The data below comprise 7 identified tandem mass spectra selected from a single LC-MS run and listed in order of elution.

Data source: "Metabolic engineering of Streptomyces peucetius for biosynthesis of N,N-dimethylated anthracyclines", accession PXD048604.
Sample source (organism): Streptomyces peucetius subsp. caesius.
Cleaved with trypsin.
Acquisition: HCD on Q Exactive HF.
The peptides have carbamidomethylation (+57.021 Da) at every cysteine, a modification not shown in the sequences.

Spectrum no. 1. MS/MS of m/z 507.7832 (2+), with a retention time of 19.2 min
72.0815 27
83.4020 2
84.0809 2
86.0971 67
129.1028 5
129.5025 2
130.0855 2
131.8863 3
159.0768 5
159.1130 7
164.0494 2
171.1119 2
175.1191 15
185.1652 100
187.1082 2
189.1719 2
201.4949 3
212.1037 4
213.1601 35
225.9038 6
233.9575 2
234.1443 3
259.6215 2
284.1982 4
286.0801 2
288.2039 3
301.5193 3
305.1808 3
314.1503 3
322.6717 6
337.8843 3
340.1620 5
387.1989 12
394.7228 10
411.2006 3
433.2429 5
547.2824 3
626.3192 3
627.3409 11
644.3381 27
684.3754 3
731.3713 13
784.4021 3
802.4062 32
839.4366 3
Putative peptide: LVASPNQASK
Confidence: 99%
Bond coverage: 7 of 9; Observed mass: 1013.552 Da
Ions assigned:
- 234.1443: y2
- 305.1808: y3
- 433.2429: y4
- 547.2824: y5
- 644.3381: y6
- 322.6717: y6^2
- 731.3713: y7
- 802.4062: y8
- 213.1601: b2
- 284.1982: b3
- 129.1028: y1-H2O
- 130.0855: y1-NH3
- 626.3192: y6-H2O
- 784.4021: y8-H2O
- 185.1652: a2
- 159.0768: int AS
- 171.1119: int VA
- 212.1037: int PN
- 340.1620: int PNQ
- 411.2006: int PNQA
- 72.0815: Imm-V
- 84.0809: Imm-K-NH3
- 86.0971: Imm-L/I

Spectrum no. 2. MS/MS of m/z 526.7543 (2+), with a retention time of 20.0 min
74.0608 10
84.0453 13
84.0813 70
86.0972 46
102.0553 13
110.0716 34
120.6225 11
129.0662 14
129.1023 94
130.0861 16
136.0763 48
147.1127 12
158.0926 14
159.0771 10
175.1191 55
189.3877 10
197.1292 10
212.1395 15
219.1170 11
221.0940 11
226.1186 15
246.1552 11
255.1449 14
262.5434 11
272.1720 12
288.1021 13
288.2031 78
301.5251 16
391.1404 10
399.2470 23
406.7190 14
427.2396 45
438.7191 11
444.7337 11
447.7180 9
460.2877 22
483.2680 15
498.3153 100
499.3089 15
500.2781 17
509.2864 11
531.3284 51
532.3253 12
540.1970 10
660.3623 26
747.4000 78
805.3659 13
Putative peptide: ASM[Oxidation]SEATLAR
Confidence: 90%
Bond coverage: 7 of 9; Observed mass: 1051.494 Da
Ions assigned:
- 175.1191: y1
- 246.1552: y2
- 460.2877: y4
- 531.3284: y5
- 660.3623: y6
- 747.4000: y7
- 447.7180: y8^2
- 159.0771: b2
- 158.0926: y1-NH3
- 438.7191: y8-H2O^2
- 288.1021: b3-H2O
- 74.0608: Imm-T
- 84.0453: Imm-E-H2O
- 86.0972: Imm-L/I
- 102.0553: Imm-E

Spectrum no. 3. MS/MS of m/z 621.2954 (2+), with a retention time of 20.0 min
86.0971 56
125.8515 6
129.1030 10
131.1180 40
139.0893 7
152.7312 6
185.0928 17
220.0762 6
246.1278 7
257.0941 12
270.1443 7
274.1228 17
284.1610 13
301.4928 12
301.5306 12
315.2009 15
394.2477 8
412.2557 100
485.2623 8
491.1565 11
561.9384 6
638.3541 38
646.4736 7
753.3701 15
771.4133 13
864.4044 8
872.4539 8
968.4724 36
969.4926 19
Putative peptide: ICSQDPEPPAK
Confidence: 99%
Bond coverage: 5 of 10; Observed mass: 1240.576 Da
Ions assigned:
- 315.2009: y3
- 412.2557: y4
- 638.3541: y6
- 753.3701: y7
- 968.4724: y9
- 274.1228: b2
- 129.1030: y1-H2O
- 394.2477: y4-H2O
- 864.4044: y8-NH3
- 246.1278: a2
- 491.1565: int CSQD
- 86.0971: Imm-L/I

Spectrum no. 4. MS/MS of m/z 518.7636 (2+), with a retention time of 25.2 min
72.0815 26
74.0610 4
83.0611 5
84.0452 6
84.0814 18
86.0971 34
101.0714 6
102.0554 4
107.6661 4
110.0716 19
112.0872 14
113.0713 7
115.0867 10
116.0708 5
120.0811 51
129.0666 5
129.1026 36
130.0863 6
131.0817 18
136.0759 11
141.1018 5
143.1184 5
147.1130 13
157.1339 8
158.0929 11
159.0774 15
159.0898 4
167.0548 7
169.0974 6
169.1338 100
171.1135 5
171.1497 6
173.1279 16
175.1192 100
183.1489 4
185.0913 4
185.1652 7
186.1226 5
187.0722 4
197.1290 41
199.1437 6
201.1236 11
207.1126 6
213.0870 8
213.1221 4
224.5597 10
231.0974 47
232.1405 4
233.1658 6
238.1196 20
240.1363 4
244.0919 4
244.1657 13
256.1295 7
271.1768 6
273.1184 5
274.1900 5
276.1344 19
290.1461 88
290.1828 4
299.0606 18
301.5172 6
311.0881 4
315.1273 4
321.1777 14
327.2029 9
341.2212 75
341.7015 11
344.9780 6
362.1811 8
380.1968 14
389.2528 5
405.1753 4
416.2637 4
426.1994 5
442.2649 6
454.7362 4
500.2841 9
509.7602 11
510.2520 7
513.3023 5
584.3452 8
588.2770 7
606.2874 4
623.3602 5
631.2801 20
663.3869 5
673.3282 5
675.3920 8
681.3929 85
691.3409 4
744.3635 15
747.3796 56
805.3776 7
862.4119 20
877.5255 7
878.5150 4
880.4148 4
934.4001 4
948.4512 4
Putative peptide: AGFLSRDDR
Confidence: 95%
Bond coverage: 5 of 8; Observed mass: 1035.513 Da
Ions assigned:
- 175.1192: y1
- 290.1461: y2
- 405.1753: y3
- 454.7362: y7^2
- 129.0666: b2
- 276.1344: b3
- 747.3796: b7
- 862.4119: b8
- 158.0929: y1-NH3
- 273.1184: y2-NH3
- 631.2801: y5-NH3
- 744.3635: y6-NH3
- 948.4512: y8-NH3
- 101.0714: a2
- 509.7602: precursor-H2O^2
- 510.2520: precursor-NH3^2
- 86.0971: Imm-L/I
- 112.0872: Imm-R-NH3
- 120.0811: Imm-F

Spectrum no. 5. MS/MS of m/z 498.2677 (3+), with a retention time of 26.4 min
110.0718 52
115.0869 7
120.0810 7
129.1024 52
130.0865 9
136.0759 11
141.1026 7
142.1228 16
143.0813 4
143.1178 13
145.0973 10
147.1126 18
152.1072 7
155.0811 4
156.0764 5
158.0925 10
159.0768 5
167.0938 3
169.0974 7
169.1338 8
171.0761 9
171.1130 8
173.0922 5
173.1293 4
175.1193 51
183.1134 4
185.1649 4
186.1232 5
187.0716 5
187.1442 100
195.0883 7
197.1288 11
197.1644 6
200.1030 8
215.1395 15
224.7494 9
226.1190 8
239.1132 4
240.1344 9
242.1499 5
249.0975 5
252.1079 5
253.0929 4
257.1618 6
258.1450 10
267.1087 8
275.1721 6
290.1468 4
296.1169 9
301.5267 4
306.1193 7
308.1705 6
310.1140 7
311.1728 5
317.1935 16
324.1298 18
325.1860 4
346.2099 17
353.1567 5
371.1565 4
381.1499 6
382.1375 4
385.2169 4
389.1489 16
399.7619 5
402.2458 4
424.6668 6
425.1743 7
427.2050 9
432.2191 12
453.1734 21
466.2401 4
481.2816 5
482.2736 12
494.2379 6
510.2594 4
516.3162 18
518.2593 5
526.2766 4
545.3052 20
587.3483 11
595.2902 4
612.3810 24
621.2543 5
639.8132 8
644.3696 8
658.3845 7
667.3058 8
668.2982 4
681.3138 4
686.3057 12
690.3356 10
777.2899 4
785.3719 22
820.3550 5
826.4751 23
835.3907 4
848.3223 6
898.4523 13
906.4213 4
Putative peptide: TLADHEPAAAGIAQK
Confidence: 90%
Bond coverage: 8 of 14; Observed mass: 1491.781 Da
Ions assigned:
- 147.1126: y1
- 275.1721: y2
- 346.2099: y3
- 516.3162: y5
- 587.3483: y6
- 658.3845: y7
- 826.4751: y9
- 639.8132: y13^2
- 215.1395: b2
- 667.3058: b6
- 835.3907: b8
- 906.4213: b9
- 129.1024: y1-H2O
- 130.0865: y1-NH3
- 257.1618: y2-H2O
- 258.1450: y2-NH3
- 595.2902: y12-H2O^2
- 197.1288: b2-H2O
- 187.1442: a2
- 200.1030: int AAG
- 240.1344: int PAA
- 242.1499: int AGI
- 311.1728: int PAAA
- 324.1298: int ADH
- 382.1375: int DHE
- 453.1734: int ADHE
- 110.0718: Imm-H

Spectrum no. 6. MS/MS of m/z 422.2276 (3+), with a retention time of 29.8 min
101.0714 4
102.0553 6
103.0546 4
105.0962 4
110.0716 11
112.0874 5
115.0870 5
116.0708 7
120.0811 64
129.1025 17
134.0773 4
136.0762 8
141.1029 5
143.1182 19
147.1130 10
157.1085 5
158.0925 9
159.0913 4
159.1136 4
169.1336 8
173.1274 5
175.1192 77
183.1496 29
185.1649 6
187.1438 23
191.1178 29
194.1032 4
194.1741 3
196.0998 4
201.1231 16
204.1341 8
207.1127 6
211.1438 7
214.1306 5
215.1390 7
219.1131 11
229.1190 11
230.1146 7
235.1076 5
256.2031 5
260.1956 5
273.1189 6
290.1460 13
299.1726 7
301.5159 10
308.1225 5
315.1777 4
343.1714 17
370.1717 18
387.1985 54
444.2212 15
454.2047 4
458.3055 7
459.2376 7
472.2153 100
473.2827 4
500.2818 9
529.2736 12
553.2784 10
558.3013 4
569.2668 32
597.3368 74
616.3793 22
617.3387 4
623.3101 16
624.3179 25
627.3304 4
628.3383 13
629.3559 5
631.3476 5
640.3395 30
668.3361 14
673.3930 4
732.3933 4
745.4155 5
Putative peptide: RGEEPVPLPDR
Confidence: 99%
Bond coverage: 9 of 10; Observed mass: 1263.661 Da
Ions assigned:
- 175.1192: y1
- 290.1460: y2
- 387.1985: y3
- 194.1032: y3^2
- 500.2818: y4
- 597.3368: y5
- 299.1726: y5^2
- 214.1306: b2
- 343.1714: b3
- 472.2153: b4
- 569.2668: b5
- 668.3361: b6
- 157.1085: y1-H2O
- 158.0925: y1-NH3
- 273.1189: y2-NH3
- 370.1717: y3-NH3
- 454.2047: b4-H2O
- 315.1777: a3
- 444.2212: a4
- 640.3395: a6
- 183.1496: int PL-CO
- 211.1438: int PL
- 102.0553: Imm-E
- 112.0874: Imm-R-NH3

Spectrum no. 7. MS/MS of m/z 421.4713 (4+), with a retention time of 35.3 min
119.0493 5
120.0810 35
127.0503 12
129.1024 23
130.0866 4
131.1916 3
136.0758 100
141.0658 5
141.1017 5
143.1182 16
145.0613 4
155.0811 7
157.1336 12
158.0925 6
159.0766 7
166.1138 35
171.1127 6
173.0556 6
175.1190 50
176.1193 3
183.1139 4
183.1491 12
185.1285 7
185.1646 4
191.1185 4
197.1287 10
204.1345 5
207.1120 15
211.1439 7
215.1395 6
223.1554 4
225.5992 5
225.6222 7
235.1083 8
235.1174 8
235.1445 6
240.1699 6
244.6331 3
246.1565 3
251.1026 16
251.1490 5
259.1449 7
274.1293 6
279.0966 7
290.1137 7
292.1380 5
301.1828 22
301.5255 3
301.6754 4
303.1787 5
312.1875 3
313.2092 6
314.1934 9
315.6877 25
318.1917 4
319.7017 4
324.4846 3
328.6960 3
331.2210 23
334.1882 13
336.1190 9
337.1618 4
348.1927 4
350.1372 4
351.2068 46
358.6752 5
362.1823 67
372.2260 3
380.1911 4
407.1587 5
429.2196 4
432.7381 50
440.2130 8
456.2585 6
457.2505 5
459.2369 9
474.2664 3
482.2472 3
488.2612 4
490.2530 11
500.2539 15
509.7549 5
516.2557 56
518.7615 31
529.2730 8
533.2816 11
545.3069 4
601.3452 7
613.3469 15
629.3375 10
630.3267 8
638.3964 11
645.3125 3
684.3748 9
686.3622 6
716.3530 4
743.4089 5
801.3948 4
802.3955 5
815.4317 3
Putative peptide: ELHPGIGDYALADRR
Confidence: 99%
Bond coverage: 9 of 14; Observed mass: 1681.856 Da
Ions assigned:
- 175.1190: y1
- 331.2210: y2
- 166.1138: y2^2
- 259.1449: y4^2
- 315.6877: y5^2
- 351.2068: y6^2
- 432.7381: y7^2
- 490.2530: y8^2
- 518.7615: y9^2
- 380.1911: b3
- 158.0925: y1-NH3
- 313.2092: y2-H2O
- 314.1934: y2-NH3
- 429.2196: y3-NH3
- 500.2539: y4-NH3
- 613.3469: y5-NH3
- 684.3748: y6-NH3
- 509.7549: y9-H2O^2
- 362.1823: b3-H2O
- 459.2369: b4-H2O
- 516.2557: b5-H2O
- 629.3375: b6-H2O
- 686.3622: b7-H2O
- 801.3948: b8-H2O
- 215.1395: a2
- 143.1182: int GI-CO
- 145.0613: int GD-CO
- 155.0811: int PG
- 157.1336: int AL-CO
- 171.1127: int GI
- 173.0556: int GD
- 185.1285: int AL
- 207.1120: int YA-CO
- 223.1554: int LH-CO
- 235.1083: int YA
- 235.1174: int HP
- 251.1026: int DY-CO
- 251.1490: int LH
- 279.0966: int DY
- 292.1380: int HPG
- 336.1190: int GDY
- 348.1927: int YAL
- 350.1372: int DYA
- 407.1587: int GDYA
- 440.2130: int PGIGD
- 456.2585: int LADR
- 136.0758: Imm-Y